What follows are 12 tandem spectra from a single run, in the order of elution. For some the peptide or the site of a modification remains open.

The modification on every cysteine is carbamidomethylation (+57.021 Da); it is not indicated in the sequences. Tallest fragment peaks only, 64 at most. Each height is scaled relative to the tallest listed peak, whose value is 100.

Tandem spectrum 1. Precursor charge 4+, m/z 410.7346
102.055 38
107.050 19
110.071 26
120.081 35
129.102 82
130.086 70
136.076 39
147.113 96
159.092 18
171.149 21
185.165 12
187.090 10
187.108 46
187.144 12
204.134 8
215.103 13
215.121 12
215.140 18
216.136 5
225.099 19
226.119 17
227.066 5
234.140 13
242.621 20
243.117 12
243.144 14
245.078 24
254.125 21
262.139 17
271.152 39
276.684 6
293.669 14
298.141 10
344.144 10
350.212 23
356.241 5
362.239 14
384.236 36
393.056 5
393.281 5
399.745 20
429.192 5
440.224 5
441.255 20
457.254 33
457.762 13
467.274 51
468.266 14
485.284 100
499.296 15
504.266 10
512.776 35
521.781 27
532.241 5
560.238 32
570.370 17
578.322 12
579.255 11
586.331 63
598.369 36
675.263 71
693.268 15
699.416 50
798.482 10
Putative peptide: NRITLEDVISHSKK - 0.99
Fragment assignments:
| m/z | ion |
|---|---|
| 485.284 | b4 |
| 147.113 | y1 |
| 129.102 | y1-H2O |
| 130.086 | y1-NH3 |
| 586.331 | y5 |
| 467.274 | b4-H2O |
| 699.416 | y6 |
| 187.108 | internal DV-CO |
| 271.152 | b2 |
| 102.055 | immonium E |
| 384.236 | b3 |
| 598.369 | b5 |
| 512.776 | y9-H2O++ |
| 521.781 | y9++ |
| 110.071 | immonium H |
| 245.078 | internal ED |
| 350.212 | y6++ |
| 254.125 | b2-NH3 |
| 399.745 | y7++ |
| 225.099 | internal SH |
| 215.140 | internal IT |
| 570.370 | a5 |
| 499.296 | y4 |
| 243.144 | b4++ |
| 293.669 | y5++ |
| 362.239 | y3 |
| 234.140 | b4-H2O++ |
| 215.103 | internal DV |
| 187.144 | internal IT-CO |
| 578.322 | y10++ |
| 344.144 | internal EDV |
| 798.482 | y7 |
| 440.224 | internal SHSK |
| 227.066 | internal ED-H2O |
| 216.136 | internal SK |
| 356.241 | a3 |

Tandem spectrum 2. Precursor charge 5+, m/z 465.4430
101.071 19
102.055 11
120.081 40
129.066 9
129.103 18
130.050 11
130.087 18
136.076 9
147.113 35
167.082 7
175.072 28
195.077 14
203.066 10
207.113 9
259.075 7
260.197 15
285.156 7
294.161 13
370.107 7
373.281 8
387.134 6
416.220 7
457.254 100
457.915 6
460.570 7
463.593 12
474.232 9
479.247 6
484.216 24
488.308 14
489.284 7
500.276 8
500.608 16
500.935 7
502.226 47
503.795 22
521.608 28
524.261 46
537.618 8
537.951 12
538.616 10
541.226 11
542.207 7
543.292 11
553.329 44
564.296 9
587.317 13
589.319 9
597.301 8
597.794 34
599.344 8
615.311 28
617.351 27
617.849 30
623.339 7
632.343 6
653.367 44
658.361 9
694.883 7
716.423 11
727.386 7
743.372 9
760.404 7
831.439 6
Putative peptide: ERESLQQM[Oxidation]AEVTREGFRLK - 0.99
Fragment assignments:
| m/z | ion |
|---|---|
| 502.226 | b4 |
| 553.329 | y9++ |
| 653.367 | y11++ |
| 120.081 | immonium F |
| 147.113 | y1 |
| 617.849 | y10++ |
| 615.311 | b5 |
| 484.216 | b4-H2O |
| 503.795 | y8++ |
| 101.071 | immonium Q |
| 129.103 | y1-H2O |
| 130.087 | y1-NH3 |
| 260.197 | y2 |
| 587.317 | a5 |
| 102.055 | a1 |
| 474.232 | a4 |
| 743.372 | b6 |
| 597.301 | b5-H2O |

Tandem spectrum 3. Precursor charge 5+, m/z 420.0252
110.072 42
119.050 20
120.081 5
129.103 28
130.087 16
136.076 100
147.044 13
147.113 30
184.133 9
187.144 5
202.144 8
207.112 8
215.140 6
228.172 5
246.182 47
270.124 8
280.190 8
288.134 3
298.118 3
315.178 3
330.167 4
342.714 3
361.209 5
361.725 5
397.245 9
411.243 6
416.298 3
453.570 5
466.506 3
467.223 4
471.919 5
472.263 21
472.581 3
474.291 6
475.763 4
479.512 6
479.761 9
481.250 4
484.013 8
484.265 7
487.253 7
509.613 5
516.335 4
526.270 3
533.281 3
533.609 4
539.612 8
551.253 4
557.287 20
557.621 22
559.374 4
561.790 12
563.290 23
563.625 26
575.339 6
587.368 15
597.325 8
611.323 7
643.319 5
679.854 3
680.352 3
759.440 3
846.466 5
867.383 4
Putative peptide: YAVRFIPHEN[Deamidated]GVHTIDVK - 0.90
Fragment assignments:
| m/z | ion |
|---|---|
| 136.076 | immonium Y |
| 246.182 | y2 |
| 110.072 | immonium H |
| 147.113 | y1 |
| 129.103 | y1-H2O |
| 472.263 | b4-H2O |
| 557.287 | b9++ |
| 130.087 | y1-NH3 |
| 207.112 | a2 |
| 484.265 | b8-NH3++ |
| 487.253 | y13+++ |
| 474.291 | y4 |
| 575.339 | y5 |
| 215.140 | internal TI |
| 187.144 | internal TI-CO |
| 120.081 | immonium F |
| 643.319 | b11++ |
| 361.209 | y3 |
| 228.172 | y2-H2O |
| 330.167 | internal TID |
| 467.223 | internal HTID |

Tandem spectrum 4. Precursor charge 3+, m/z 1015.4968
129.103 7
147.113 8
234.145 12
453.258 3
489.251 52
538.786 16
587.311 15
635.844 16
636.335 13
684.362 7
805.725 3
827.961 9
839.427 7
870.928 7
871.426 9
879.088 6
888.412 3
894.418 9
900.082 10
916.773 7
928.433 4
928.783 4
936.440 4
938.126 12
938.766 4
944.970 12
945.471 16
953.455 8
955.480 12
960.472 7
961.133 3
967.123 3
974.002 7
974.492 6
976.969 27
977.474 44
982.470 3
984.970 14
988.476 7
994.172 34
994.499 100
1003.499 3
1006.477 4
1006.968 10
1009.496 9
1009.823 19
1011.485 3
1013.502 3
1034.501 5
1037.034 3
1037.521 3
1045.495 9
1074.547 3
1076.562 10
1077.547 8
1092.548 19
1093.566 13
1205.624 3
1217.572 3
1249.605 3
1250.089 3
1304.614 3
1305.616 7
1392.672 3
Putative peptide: IWRRSYDVPPPPM[Oxidation]EPDHPFYSNISK - 0.90
Fragment assignments:
| m/z | ion |
|---|---|
| 489.251 | b7++ |
| 977.474 | b16++ M+1 |
| 976.969 | b16++ |
| 1092.548 | y9 |
| 1009.823 | precursor-NH3+++ |
| 538.786 | b8++ |
| 635.844 | b10++ |
| 587.311 | b9++ |
| 984.970 | y17++ |
| 234.145 | y2 |
| 955.480 | y8 |
| 1076.562 | b8 |
| 871.426 | b14++ M+1 |
| 1045.495 | b17++ |
| 1009.496 | precursor-H2O+++ |
| 147.113 | y1 |
| 684.362 | b11++ |
| 960.472 | b7-NH3 |
| 129.103 | y1-H2O |
| 870.928 | b14++ |
| 1034.501 | y18++ |
| 936.440 | y16++ |
| 1304.614 | y11 |
| 1074.547 | y9-H2O |

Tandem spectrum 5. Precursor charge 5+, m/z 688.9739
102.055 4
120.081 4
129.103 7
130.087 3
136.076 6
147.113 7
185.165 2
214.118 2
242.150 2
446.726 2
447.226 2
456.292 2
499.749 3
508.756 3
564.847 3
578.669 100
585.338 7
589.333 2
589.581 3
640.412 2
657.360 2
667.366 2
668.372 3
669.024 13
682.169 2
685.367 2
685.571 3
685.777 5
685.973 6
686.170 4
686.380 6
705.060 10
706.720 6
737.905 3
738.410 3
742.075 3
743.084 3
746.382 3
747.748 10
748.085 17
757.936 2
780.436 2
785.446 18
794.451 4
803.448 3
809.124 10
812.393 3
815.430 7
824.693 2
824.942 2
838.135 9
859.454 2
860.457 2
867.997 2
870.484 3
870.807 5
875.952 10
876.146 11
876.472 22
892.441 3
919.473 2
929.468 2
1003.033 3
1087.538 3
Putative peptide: VRSLETENSALQLQVTEREEVRGRELTGLK - 0.90
Fragment assignments:
| m/z | ion |
|---|---|
| 876.472 | b16-H2O++ |
| 785.446 | y20+++ |
| 748.085 | y19+++ M+1 |
| 876.146 | y23+++ |
| 705.060 | y18+++ |
| 747.748 | y19+++ |
| 809.124 | y21+++ |
| 838.135 | y22+++ |
| 585.338 | b5 |
| 815.430 | b7 |
| 129.103 | y1-H2O |
| 147.113 | y1 |
| 686.380 | b6 |
| 685.973 | precursor-NH3^5 M+2 |
| 685.777 | precursor-NH3^5 M+1 |
| 102.055 | immonium E |
| 686.170 | precursor-NH3^5 M+3 |
| 120.081 | b2-NH3++ |
| 130.087 | y1-NH3 |
| 564.847 | y10++ |
| 668.372 | b6-H2O |
| 508.756 | b9++ |
| 685.571 | precursor-NH3^5 |
| 499.749 | b9-H2O++ |
| 1087.538 | b10 |
| 456.292 | b4 |
| 667.366 | y17+++ |
| 929.468 | b8 |
| 685.367 | precursor-H2O^5 |

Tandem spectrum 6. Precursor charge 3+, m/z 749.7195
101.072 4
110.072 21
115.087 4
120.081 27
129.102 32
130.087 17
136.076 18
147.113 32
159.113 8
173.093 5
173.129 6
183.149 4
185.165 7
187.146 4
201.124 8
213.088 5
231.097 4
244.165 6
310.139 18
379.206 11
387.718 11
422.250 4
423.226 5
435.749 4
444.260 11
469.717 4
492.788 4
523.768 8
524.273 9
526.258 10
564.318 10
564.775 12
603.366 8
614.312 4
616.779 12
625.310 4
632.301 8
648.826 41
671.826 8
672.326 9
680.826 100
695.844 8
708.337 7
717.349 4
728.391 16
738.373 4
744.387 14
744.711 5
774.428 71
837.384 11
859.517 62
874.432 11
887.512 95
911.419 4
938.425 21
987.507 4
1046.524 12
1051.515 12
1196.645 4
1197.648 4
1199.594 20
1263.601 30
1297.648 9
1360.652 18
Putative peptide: SRLFVGNLPPDITEEEM[Oxidation]RK - 0.98
Fragment assignments:
| m/z | ion |
|---|---|
| 680.826 | y11++ |
| 887.512 | b8 |
| 774.428 | b7 |
| 859.517 | a8 |
| 648.826 | y11-CH4SO++ |
| 147.113 | y1 |
| 129.102 | y1-H2O |
| 1263.601 | y10 |
| 120.081 | immonium F |
| 938.425 | y7 |
| 1199.594 | y10-CH4SO |
| 1360.652 | y11 |
| 310.139 | internal PPD |
| 130.087 | y1-NH3 |
| 728.391 | precursor-CH4SO+++ |
| 1051.515 | y8 |
| 874.432 | y7-CH4SO |
| 444.260 | b8++ |
| 387.718 | b7++ |
| 837.384 | y6 |
| 379.206 | b7-NH3++ |
| 526.258 | y8++ |
| 524.273 | internal PPDIT |
| 672.326 | y11-H2O++ M+1 |
| 632.301 | y10++ |
| 603.366 | b5 |
| 671.826 | y11-H2O++ |
| 708.337 | y5 |
| 213.088 | internal PD |
| 423.226 | internal LPPD |
| 469.717 | y7++ |
| 435.749 | b8-NH3++ |
| 492.788 | b9++ |
| 1197.648 | b11 M+1 |
| 1196.645 | b11 |
| 231.097 | internal TE |

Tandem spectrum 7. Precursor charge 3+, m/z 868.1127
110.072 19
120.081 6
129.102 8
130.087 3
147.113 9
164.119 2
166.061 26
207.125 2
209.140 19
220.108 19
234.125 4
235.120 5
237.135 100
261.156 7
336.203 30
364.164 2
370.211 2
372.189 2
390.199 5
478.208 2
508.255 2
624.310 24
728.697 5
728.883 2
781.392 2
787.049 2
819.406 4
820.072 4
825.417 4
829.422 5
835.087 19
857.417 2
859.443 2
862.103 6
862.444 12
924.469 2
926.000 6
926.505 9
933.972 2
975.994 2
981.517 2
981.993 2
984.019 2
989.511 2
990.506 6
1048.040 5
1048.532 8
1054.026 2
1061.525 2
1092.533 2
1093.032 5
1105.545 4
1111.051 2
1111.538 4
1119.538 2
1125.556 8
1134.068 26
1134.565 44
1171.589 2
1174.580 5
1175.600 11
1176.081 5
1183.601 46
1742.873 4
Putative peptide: VHVGDEDFVHLRVFQSLPHENK - 0.90
Fragment assignments:
| m/z | ion |
|---|---|
| 237.135 | b2 |
| 1183.601 | y20++ |
| 1134.565 | y19++ M+1 |
| 336.203 | b3 |
| 1134.068 | y19++ |
| 624.310 | y5 |
| 110.072 | immonium H |
| 209.140 | a2 |
| 835.087 | y21+++ |
| 862.444 | precursor-NH3+++ |
| 926.505 | y15++ M+1 |
| 147.113 | y1 |
| 129.102 | y1-H2O |
| 1125.556 | y19-NH3++ |
| 261.156 | y2 |
| 862.103 | precursor-H2O+++ |
| 120.081 | immonium F |
| 926.000 | y15++ |
| 390.199 | y3 |
| 235.120 | internal PH |
| 1048.040 | y17++ |
| 1105.545 | y18++ |
| 130.087 | y1-NH3 |
| 372.189 | y3-H2O |
| 207.125 | internal PH-CO |
| 364.164 | internal PHE |
| 478.208 | internal PHEN |
| 508.255 | b5 |
| 924.469 | b16-H2O++ |
| 1171.589 | b20++ |

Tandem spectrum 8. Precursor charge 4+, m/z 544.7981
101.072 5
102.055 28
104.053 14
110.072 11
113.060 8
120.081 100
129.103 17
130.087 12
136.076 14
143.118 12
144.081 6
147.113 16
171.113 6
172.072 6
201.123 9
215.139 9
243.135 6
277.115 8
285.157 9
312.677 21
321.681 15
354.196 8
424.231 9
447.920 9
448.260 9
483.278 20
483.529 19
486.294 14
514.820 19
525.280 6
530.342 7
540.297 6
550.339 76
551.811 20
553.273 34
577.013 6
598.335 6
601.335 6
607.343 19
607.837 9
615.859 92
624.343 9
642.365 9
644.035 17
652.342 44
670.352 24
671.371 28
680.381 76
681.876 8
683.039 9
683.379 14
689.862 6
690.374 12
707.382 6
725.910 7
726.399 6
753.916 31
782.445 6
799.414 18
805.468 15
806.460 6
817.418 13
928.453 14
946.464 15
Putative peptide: EGVREVFEMATRAGLQVRK - 0.90
Fragment assignments:
| m/z | ion |
|---|---|
| 120.081 | immonium F |
| 615.859 | y11++ |
| 550.339 | y10++ |
| 680.381 | y12++ |
| 652.342 | b6-H2O |
| 553.273 | b5-H2O |
| 753.916 | y13++ |
| 671.371 | y12-H2O++ |
| 102.055 | a1 |
| 670.352 | b6 |
| 514.820 | y9++ |
| 607.343 | y11-NH3++ |
| 799.414 | b7-H2O |
| 129.103 | y1-H2O |
| 147.113 | y1 |
| 946.464 | b8 |
| 928.453 | b8-H2O |
| 104.053 | immonium M |
| 817.418 | b7 |
| 143.118 | internal GL-CO |
| 130.087 | y1-NH3 |
| 424.231 | b4-H2O |
| 530.342 | y4 |
| 171.113 | internal GL |
| 540.297 | precursor-H2O++++ |
| 101.072 | immonium Q |

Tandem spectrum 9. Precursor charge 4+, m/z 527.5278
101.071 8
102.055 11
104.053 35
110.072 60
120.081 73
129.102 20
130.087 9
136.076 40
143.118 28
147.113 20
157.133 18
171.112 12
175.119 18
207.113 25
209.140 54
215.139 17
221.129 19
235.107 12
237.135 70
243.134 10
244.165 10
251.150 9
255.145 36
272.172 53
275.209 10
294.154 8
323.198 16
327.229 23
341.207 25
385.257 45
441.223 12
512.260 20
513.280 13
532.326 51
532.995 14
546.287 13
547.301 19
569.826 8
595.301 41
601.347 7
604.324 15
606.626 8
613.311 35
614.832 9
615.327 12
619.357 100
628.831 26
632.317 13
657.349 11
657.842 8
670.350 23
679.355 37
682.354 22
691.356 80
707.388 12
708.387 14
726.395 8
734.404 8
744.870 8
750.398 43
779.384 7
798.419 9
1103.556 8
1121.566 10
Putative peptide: HVGFATIPRNYTMSFLPR - 0.99
Fragment assignments:
| m/z | ion |
|---|---|
| 619.357 | y5 |
| 691.356 | y11++ |
| 120.081 | immonium F |
| 237.135 | b2 |
| 110.072 | immonium H |
| 209.140 | a2 |
| 272.172 | y2 |
| 532.326 | y4 |
| 385.257 | y3 |
| 750.398 | y6 |
| 595.301 | b6-H2O |
| 136.076 | immonium Y |
| 679.355 | b12++ |
| 255.145 | y2-NH3 |
| 104.053 | immonium M |
| 613.311 | b6 |
| 628.831 | b11++ |
| 207.113 | internal SF-CO |
| 670.350 | b12-H2O++ |
| 682.354 | y11-H2O++ |
| 512.260 | b5 |
| 547.301 | b10++ |
| 175.119 | y1 |
| 215.139 | internal TI |
| 708.387 | b7-H2O |
| 632.317 | internal PRNYT |
| 441.223 | b4 |
| 235.107 | internal SF |
| 657.349 | y17+++ |
| 798.419 | y13++ |
| 744.870 | b13++ |
| 294.154 | b3 |
| 726.395 | b7 |
| 779.384 | b14-H2O++ |
| 601.347 | y5-H2O |

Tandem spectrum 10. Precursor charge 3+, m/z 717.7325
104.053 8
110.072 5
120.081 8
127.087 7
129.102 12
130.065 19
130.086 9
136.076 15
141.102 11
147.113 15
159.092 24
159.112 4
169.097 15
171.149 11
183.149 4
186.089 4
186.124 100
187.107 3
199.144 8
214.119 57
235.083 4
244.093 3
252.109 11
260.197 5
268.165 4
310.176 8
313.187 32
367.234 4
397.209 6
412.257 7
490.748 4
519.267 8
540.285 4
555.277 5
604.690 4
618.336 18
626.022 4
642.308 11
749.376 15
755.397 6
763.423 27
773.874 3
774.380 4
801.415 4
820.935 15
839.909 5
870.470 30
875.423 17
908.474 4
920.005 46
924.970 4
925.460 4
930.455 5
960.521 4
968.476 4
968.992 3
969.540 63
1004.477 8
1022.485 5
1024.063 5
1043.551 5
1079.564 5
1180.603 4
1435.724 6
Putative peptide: NVVVVDGVRTPFLLSGTSYK - 0.99
Fragment assignments:
| m/z | ion |
|---|---|
| 186.124 | a2 |
| 969.540 | y18++ |
| 214.119 | b2 |
| 920.005 | y17++ |
| 313.187 | b3 |
| 870.470 | y16++ |
| 763.423 | y14++ |
| 136.076 | immonium Y |
| 820.935 | y15++ |
| 147.113 | y1 |
| 129.102 | y1-H2O |
| 171.149 | internal VV-CO |
| 642.308 | y6 |
| 130.086 | y1-NH3 |
| 199.144 | internal VV |
| 120.081 | immonium F |
| 310.176 | y2 |
| 412.257 | b4 |
| 397.209 | y3 |
| 755.397 | y7 |
| 555.277 | y5 |

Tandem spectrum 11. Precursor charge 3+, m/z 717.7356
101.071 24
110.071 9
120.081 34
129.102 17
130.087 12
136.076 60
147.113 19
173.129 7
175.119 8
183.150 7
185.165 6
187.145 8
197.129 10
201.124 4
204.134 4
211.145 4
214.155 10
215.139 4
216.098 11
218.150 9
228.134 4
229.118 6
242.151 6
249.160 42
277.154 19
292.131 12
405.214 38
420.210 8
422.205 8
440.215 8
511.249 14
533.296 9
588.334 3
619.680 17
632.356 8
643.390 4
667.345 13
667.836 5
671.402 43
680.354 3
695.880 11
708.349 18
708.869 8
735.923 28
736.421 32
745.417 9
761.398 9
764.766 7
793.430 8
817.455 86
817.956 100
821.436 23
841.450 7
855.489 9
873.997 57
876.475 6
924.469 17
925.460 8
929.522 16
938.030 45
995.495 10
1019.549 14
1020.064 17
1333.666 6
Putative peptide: IYQIYEGTSQIQRLIVAR - 0.90
Fragment assignments:
| m/z | ion |
|---|---|
| 817.956 | y14++ M+1 |
| 817.455 | y14++ |
| 136.076 | immonium Y |
| 873.997 | y15++ |
| 938.030 | y16++ |
| 671.402 | y12++ |
| 249.160 | a2 |
| 405.214 | b3 |
| 736.421 | y13++ M+1 |
| 735.923 | y13++ |
| 101.071 | immonium Q |
| 277.154 | b2 |
| 929.522 | y16-NH3++ |
| 1019.549 | y17++ |
| 292.131 | internal YQ |
| 216.098 | internal SQ |
| 214.155 | internal QI-CO |
| 175.119 | y1 |
| 242.151 | internal QI |
Probably mixed in: GRTMYVIPFSM[Oxidation]GPLGSPLSK, 3+, precursor 718.71. Ions: y1 147.113, y6 588.334, b6 708.349, b7 821.436, y9 855.489

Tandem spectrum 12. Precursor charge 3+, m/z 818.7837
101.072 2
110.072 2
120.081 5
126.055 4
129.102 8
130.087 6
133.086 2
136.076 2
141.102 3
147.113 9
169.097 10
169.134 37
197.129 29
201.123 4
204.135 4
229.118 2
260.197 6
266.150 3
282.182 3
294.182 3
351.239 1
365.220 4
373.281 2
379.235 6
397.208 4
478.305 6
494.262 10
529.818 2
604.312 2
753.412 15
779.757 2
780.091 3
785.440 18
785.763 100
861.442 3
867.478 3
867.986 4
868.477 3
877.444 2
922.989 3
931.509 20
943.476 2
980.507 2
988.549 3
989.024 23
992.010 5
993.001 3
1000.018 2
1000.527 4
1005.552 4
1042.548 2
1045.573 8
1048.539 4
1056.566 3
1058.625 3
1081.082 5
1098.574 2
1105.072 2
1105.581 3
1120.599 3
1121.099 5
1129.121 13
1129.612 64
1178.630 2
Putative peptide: VPPAIN[Deamidated]QFTQALDRQTATQLLK - 0.80
Fragment assignments:
| m/z | ion |
|---|---|
| 785.763 | y21+++ |
| 1129.612 | y20++ |
| 169.134 | a2 |
| 197.129 | b2 |
| 989.024 | y17++ |
| 931.509 | y16++ |
| 785.440 | y14-NH3++ |
| 753.412 | y20+++ |
| 494.262 | internal PPAIN[Deamidated] |
| 169.097 | internal PA |
| 147.113 | y1 |
| 1045.573 | y18++ |
| 129.102 | y1-H2O |
| 260.197 | y2 |
| 379.235 | internal PPAI |
| 130.087 | y1-NH3 |
| 478.305 | b5 |
| 1081.082 | y19++ |
| 120.081 | immonium F |
| 1121.099 | y20-NH3++ |
| 867.986 | y15++ M+1 |
| 201.123 | internal IN[Deamidated]-CO |
| 365.220 | b4 |
| 397.208 | internal PAIN[Deamidated] |
| 266.150 | internal PPA |
| 294.182 | b3 |
| 1120.599 | y20-H2O++ |
| 922.989 | y16-NH3++ |
| 867.478 | y15++ |
| 141.102 | internal PA-CO |
| 282.182 | internal PAI |
| 1058.625 | y9 |
| 373.281 | y3 |
| 229.118 | internal IN[Deamidated] |
| 529.818 | y9++ |
| 980.507 | y17-NH3++ |
| 101.072 | immonium Q |

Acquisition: Sample species: Homo sapiens. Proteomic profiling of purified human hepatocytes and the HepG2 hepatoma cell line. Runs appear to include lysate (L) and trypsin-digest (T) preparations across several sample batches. Recorded for this sample: method: Q Exactive, LC-MS/MS. The proteins underwent trypsin digestion. Fragmentation was done with HCD.